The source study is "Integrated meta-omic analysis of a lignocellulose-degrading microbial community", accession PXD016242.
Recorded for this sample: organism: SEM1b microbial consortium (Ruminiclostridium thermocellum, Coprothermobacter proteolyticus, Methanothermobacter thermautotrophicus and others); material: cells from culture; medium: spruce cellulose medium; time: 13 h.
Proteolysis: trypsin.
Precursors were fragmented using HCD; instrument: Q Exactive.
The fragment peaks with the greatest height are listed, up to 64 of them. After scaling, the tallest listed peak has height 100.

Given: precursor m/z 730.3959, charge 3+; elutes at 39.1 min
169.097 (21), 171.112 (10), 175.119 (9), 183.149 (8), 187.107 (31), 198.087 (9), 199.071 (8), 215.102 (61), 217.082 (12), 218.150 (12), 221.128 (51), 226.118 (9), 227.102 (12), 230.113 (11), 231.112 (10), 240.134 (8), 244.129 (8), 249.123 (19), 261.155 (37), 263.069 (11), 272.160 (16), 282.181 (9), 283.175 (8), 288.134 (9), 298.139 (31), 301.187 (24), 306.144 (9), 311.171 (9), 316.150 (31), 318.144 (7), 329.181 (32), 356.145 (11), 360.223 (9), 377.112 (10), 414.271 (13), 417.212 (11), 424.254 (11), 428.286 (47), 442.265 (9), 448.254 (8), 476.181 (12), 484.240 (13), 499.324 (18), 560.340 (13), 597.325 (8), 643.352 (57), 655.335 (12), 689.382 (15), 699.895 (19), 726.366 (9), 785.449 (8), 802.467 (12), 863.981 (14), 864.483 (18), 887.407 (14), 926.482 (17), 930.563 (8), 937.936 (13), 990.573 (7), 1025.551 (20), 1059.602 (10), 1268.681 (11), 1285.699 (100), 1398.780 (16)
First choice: VDTFGTGIIPEEKIESLVNK (high, 99%)
Error: +1.4 ppm
Backbone bonds with an ion: 12 of 19
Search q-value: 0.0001
Protein match: S-adenosylmethionine synthase (metK, A3DHM4)
Protein's organism: Acetivibrio thermocellus
Fragment matches: 261.155 is y_2; 360.223 is y_3; 560.340 is y_5; 689.382 is y_6; 802.467 is y_7; 930.563 is y_8; 1059.602 is y_9; 1285.699 is y_11; 643.352 is y_11(2+); 1398.780 is y_12; 699.895 is y_12(2+); 863.981 is y_16(2+); 215.102 is b_2; 316.150 is b_3; 244.129 is y_2-NH3; 272.160 is y_5-NH3(2+); 1268.681 is y_11-NH3; 298.139 is b_3-H2O; 187.107 is a_2; 171.112 is GI internal; 199.071 is DT-H2O internal; 217.082 is DT internal; 221.128 is TF-CO internal; 227.102 is PE internal; 231.112 is TF-H2O internal; 249.123 is TF internal; 288.134 is TFG-H2O internal; 306.144 is TFG internal; 329.181 is GTGI internal; 356.145 is PEE internal; 484.240 is PEEK internal; 597.325 is PEEKI internal; 726.366 is PEEKIE internal; 864.483 is y_16(2+) 13C